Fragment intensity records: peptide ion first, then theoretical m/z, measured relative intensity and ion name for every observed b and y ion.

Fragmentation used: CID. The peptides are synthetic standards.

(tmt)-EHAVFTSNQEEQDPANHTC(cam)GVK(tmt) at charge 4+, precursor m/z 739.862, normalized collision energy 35
* 248.639/6 b2(2+)
* 284.158/3 b3(2+)
* 333.692/8 b4(2+)
* 359.213/6 b1
* 376.276/17 y1
* 407.226/11 b5(2+)
* 457.750/6 b6(2+)
* 465.755/3 y6(2+)
* 475.344/3 y2
* 496.272/6 b2
* 501.266/6 b7(2+)
* 522.777/6 y7(2+)
* 532.366/8 y3
* 558.288/14 b8(2+)
* 567.309/22 b3
* 571.940/8 y13(3+)
* 606.821/100 y9(2+)
* 614.627/8 y14(3+)
* 622.317/50 b9(2+)
* 652.641/19 y15(3+)
* 664.335/47 y10(2+)
* 666.377/31 b4
* 681.651/3 y16(3+)
* 686.838/39 b10(2+)
* 692.396/11 y4
* 715.334/22 y17(3+)
* 722.001/39 b17(3+)
* 728.364/11 y11(2+)
* 751.360/6 b11(2+)
* 764.357/11 y18(3+)
* 793.444/58 y5
* 797.380/6 y19(3+)
* 809.027/3 b19(3+)
* 813.446/14 b5
* 815.389/28 b12(2+)
* 857.407/67 y13(2+)
* 861.057/3 b21(3+)
* 872.902/50 b13(2+)
* 914.493/8 b6
* 921.429/17 b14(2+)
* 956.947/3 b15(2+)
* 978.458/19 y15(2+)
* 1001.525/6 b7
* 1013.969/6 b16(2+)
* 1021.974/14 y16(2+)
* 1072.497/11 y17(2+)
* 1115.583/3 y8
* 1146.032/6 y18(2+)

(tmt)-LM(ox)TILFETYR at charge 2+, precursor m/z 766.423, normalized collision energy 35
* 338.182/7 y2
* 343.254/53 b1
* 358.174/2 y5(2+)
* 439.230/100 y3
* 471.258/1 y7(2+)
* 490.290/16 b2
* 568.273/21 y4
* 591.337/12 b3
* 595.300/3 y9(2+)
* 704.421/39 b4
* 715.341/32 y5
* 817.505/61 b5
* 828.425/45 y6
* 941.509/46 y7
* 964.574/35 b6
* 1042.557/52 y8
* 1093.616/80 b7
* 1189.592/38 y9
* 1194.664/22 b8
* 1357.728/7 b9

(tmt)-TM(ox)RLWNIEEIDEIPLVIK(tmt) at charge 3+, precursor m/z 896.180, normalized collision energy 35
* 376.276/15 y1
* 399.786/7 y5(2+)
* 456.328/2 y6(2+)
* 489.360/16 y2
* 524.284/1 b6(2+)
* 588.428/10 y3
* 634.354/2 b3
* 645.347/4 b8(2+)
* 699.426/2 y10(2+)
* 701.512/7 y4
* 709.869/11 b9(2+)
* 747.438/4 b4
* 766.411/11 b10(2+)
* 798.565/100 y5
* 820.490/1 y12(2+)
* 823.924/24 b11(2+)
* 877.511/11 y13(2+)
* 888.445/12 b12(2+)
* 911.649/5 y6
* 933.518/1 b5
* 944.987/88 b13(2+)
* 993.514/5 b14(2+)
* 1027.093/1 y15(2+)
* 1040.692/10 y7
* 1047.561/2 b6
* 1050.056/9 b15(2+)
* 1099.590/20 b16(2+)
* 1155.719/11 y8
* 1268.803/3 y9
* 1397.845/2 y10
* 1531.814/1 b10
* 1775.884/1 b12
* 1888.968/6 b13

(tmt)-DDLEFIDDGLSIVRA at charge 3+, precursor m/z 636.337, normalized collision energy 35
* 246.156/18 y2
* 345.197/41 b1
* 458.309/47 y4
* 473.254/18 y9(2+)
* 529.796/12 y10(2+)
* 545.341/100 y5
* 573.308/29 b3
* 603.330/29 y11(2+)
* 658.425/12 y6
* 667.851/12 y12(2+)
* 702.351/24 b4
* 715.446/18 y7
* 830.473/24 y8
* 849.419/53 b5
* 909.478/12 b14(2+)
* 945.500/18 y9
* 962.503/18 b6
* 1249.579/12 b9

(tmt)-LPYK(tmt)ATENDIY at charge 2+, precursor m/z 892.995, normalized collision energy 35
* 343.254/13 b1
* 516.336/2 b5(2+)
* 566.860/3 b6(2+)
* 603.370/1 b3
* 631.381/8 b7(2+)
* 688.403/7 b8(2+)
* 721.872/3 y10(2+)
* 745.916/100 b9(2+)
* 802.458/54 b10(2+)
* 960.628/2 b4
* 1031.665/2 b5
* 1132.713/1 b6
* 1182.620/1 y8
* 1261.756/5 b7
* 1442.736/25 y10

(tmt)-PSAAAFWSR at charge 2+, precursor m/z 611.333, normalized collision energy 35
* 175.119/5 y1
* 262.151/4 y2
* 414.255/21 b2
* 448.230/6 y3
* 485.292/17 b3
* 556.329/31 b4
* 595.299/13 y4
* 627.366/58 b5
* 666.336/14 y5
* 737.373/26 y6
* 774.435/100 b6
* 808.410/20 y7
* 895.442/24 y8
* 960.514/30 b7
* 1047.546/28 b8

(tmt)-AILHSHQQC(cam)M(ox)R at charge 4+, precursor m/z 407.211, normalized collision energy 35
* 175.119/31 y1
* 241.596/4 y3(2+)
* 292.459/8 y6(3+)
* 296.847/11 b6(3+)
* 301.207/17 b1
* 305.625/6 y4(2+)
* 321.469/1 y7(3+)
* 322.154/14 y2
* 332.721/26 b4(2+)
* 339.533/35 b7(3+)
* 367.156/56 y8(3+)
* 369.655/72 y5(2+)
* 376.237/26 b5(2+)
* 382.219/79 b8(3+)
* 414.291/60 b2
* 435.563/57 b9(3+)
* 438.184/7 y6(2+)
* 442.545/6 y10(3+)
* 444.766/100 b6(2+)
* 481.700/37 y7(2+)
* 482.185/86 y3
* 484.574/20 b10(3+)
* 508.796/33 b7(2+)
* 527.375/62 b3
* 550.230/61 y8(2+)
* 572.825/6 b8(2+)
* 606.772/5 y9(2+)
* 610.244/17 y4
* 663.314/1 y10(2+)
* 664.434/14 b4
* 738.302/6 y5
* 751.466/12 b5
* 875.361/1 y6

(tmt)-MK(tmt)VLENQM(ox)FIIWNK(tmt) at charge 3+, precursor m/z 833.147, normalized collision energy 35
* 359.738/2 b2(2+)
* 361.211/3 b1
* 376.276/20 y1
* 395.245/2 y4(2+)
* 409.272/4 b3(2+)
* 451.787/2 y5(2+)
* 465.814/4 b4(2+)
* 490.319/33 y2
* 530.335/15 b5(2+)
* 587.357/10 b6(2+)
* 598.839/2 y7(2+)
* 651.386/27 b7(2+)
* 662.868/4 y8(2+)
* 676.398/84 y3
* 718.469/4 b2
* 719.889/4 y9(2+)
* 724.904/38 b8(2+)
* 784.411/17 y10(2+)
* 789.482/100 y4
* 798.438/85 b9(2+)
* 817.537/15 b3
* 840.953/14 y11(2+)
* 854.980/68 b10(2+)
* 902.566/27 y5
* 911.522/61 b11(2+)
* 930.621/5 b4
* 1004.562/14 b12(2+)
* 1049.635/16 y6
* 1059.664/9 b5
* 1061.583/13 b13(2+)
* 1069.116/2 y13(2+)
* 1173.707/6 b6
* 1196.670/5 y7
* 1301.765/4 b7
* 1324.729/1 y8
* 1438.771/2 y9
* 1448.801/1 b8

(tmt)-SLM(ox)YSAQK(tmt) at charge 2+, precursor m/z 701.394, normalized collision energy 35
* 317.202/33 b1
* 331.705/2 y4(2+)
* 376.276/100 y1
* 430.286/59 b2
* 486.755/9 y6(2+)
* 504.334/47 y2
* 543.297/3 y7(2+)
* 575.371/59 y3
* 577.322/50 b3
* 662.403/89 y4
* 740.385/36 b4
* 825.467/73 y5
* 827.417/36 b5
* 898.454/22 b6
* 972.502/31 y6
* 1026.513/47 b7
* 1085.586/27 y7